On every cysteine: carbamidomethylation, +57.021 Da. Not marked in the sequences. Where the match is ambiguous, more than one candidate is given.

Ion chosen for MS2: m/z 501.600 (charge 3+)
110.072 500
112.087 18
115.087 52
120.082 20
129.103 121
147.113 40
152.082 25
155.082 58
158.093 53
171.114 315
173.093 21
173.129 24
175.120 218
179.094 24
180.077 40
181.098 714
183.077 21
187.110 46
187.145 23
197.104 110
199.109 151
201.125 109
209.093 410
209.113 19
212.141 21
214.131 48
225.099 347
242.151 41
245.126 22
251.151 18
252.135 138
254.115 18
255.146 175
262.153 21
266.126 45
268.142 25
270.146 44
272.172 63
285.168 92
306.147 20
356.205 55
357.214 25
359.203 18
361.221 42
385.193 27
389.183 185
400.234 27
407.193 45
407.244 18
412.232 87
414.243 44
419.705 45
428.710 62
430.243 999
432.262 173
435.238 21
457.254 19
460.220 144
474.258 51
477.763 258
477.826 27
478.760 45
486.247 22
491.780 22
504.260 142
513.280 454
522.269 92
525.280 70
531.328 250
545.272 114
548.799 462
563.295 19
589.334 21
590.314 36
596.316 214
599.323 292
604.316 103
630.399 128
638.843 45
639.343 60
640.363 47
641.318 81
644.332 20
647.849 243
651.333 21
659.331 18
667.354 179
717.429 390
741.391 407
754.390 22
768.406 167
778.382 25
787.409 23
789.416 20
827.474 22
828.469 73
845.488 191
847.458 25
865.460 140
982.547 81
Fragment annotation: 175.120 y1, 272.172 y2, 359.203 y3, 430.243 y4, 545.272 y5, 644.332 y6, 741.391 y7, 477.763 y9^2, 513.280 y10^2, 548.799 y11^2, 599.323 y12^2, 647.849 y13^2, 209.093 b2, 306.147 b3, 407.193 b4, 158.093 y1-NH3, 255.146 y2-NH3, 412.232 y4-H2O, 590.314 y12-H2O^2, 638.843 y13-H2O^2, 639.343 y13-NH3^2, 389.183 b4-H2O, 460.220 b5-H2O, 181.098 a2, 155.082 int(TA-H2O), 171.114 int(PT-CO), 173.093 int(TA), 199.109 int(PT), 214.131 int(GR), 252.135 int(PTA-H2O), 270.146 int(PTA), 285.168 int(AGR), 356.205 int(AAGR), 112.087 imm R-NH3
Peptide candidates:
1. [Gln->pyro-Glu]-QPPTAAGRPVDASPR, very likely
Modified residues: cyclisation to pyroglutamate on the N-terminus | Chemical formula: C64H103N21O21 | Calculated monoisotopic mass: 1501.7637 Da | Bonds covered: 12 of 14 | Source protein: Cytoplasmic dynein 1 light intermediate chain 1 (DYNC1LI1, Q9Y6G9) | Organism: Homo sapiens | Precursor neutral mass: 1501.778 Da

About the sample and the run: Species: Homo sapiens. Protein cleavage by trypsin. The experiment used HCD for fragmentation.